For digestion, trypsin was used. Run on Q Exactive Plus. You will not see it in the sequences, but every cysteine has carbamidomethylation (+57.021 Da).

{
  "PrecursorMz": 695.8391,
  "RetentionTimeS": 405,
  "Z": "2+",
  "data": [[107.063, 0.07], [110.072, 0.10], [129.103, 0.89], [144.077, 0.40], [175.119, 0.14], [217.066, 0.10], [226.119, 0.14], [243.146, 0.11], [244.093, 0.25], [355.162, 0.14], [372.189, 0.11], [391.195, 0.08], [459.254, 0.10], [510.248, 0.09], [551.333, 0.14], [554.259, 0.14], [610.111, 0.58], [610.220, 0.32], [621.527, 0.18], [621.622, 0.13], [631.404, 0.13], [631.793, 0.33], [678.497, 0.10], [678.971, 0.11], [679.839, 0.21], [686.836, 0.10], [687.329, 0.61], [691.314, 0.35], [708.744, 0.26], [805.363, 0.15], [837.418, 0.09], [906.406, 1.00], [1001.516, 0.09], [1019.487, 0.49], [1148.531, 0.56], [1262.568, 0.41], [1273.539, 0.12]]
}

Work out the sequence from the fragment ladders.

The neutral mass calculated from the precursor m/z 695.8391 and charge 2+ is 1389.664 Da.

From a start of water plus a proton (19.018), the y ions read from the C-terminal end:
y1 175.119: +156.101 = R
y3 391.195: +216.076 = maybe D + T, or E + S; order not shown
y4 554.259: +163.064 = Y
y5 691.314: +137.055 = H
y6 805.363: +114.049 = N
y7 906.406: +101.043 = T
y8 1019.487: +113.081 = L/I
y9 1148.531: +129.044 = E
y10 1262.568: +114.037 = N
From the last y ion to the intact peptide (MH+): 128.10 = K

b-ion ladder, read starting at the N-terminus, from a single proton (1.007):
b2 243.146: +242.139 = maybe E + L/I, or K + N; order not shown
b3 372.189: +129.043 = E
b? 837.418: +465.229 = a gap (residues unknown)

Result: KNELTNHY<216.076>R, incomplete where a mass is shown. I and L are not distinguished.

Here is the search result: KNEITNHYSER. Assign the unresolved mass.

216.076 = SE (calculated 216.075)
Whole peptide: calculated 1389.664 Da, measured 1389.664.

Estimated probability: 99%
Explained peaks:
* 906.406 = y7
* 687.329 = p-17^2
* 1148.531 = y9
* 1019.487 = y8
* 1262.568 = y10
* 691.314 = y5
* 631.793 = y10^2
* 244.093 = int NE
* 805.363 = y6
* 226.119 = b2-17
* 355.162 = b3-17
* 175.119 = y1
* 554.259 = y4
* 372.189 = b3
* 243.146 = b2
* 686.836 = p-18^2
* 110.072 = immonium H
* 837.418 = b7
* 510.248 = y8^2
* 391.195 = y3